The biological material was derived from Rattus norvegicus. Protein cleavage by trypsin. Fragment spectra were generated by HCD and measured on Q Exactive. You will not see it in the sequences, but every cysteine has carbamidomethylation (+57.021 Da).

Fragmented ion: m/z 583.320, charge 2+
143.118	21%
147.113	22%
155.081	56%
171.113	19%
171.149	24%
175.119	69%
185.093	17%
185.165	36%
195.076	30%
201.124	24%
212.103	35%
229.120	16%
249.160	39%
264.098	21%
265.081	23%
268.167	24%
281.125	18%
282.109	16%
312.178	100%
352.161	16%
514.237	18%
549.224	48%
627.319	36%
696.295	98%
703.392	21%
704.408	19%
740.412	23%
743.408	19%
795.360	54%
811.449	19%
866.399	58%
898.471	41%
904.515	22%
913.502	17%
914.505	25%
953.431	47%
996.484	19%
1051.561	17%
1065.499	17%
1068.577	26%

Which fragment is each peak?
312.18 y2
175.12 y1
155.08 b2
898.47 y8
627.32 y5
1068.58 y10
268.17 b3
740.41 y6
811.45 y7
514.24 y4
1051.56 y10-NH3

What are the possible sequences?
PGLSALLSDHR (99%)

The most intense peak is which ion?
m/z 312.178 is y2: the last 2 residues (HR), charge 1+.

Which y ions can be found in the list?
y1, y2, y4, y5, y6, y7, y8 and y10.